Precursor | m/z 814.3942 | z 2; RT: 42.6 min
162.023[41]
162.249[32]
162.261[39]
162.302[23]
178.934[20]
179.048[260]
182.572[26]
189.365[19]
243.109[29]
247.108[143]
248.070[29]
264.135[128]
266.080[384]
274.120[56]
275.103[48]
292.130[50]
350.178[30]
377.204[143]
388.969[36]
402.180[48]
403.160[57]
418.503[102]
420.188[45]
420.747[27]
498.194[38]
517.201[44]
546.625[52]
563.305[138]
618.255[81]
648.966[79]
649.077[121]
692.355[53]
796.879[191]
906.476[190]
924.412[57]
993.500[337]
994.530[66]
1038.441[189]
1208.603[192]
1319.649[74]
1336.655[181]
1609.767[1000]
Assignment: QYQNTSTLESVTEK (prob. 0.99)
Modified residues: none | Formula: C68H110N18O28 | Theoretical neutral mass: 1626.7737 Da | Matched intensity: 29% | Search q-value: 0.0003
Identified fragments: a2 at 264.135; b2-H2O at 274.120; b2-NH3 at 275.103; b2 at 292.130; y3 at 377.204; b3-H2O at 402.180; b3-NH3 at 403.160; b3 at 420.188; b4-NH3 at 517.201; y5 at 563.305; b5-NH3 at 618.255; y8 at 906.476; y11 at 1208.603; y12 at 1336.655

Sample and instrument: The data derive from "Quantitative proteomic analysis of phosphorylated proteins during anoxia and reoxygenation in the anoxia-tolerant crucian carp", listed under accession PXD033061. The sample originates from Carassius carassius. Experimental condition: material: brain; extract: phosphopeptides (TiO2 enrichment). Proteolysis: trypsin. Instrument used: Q Exactive.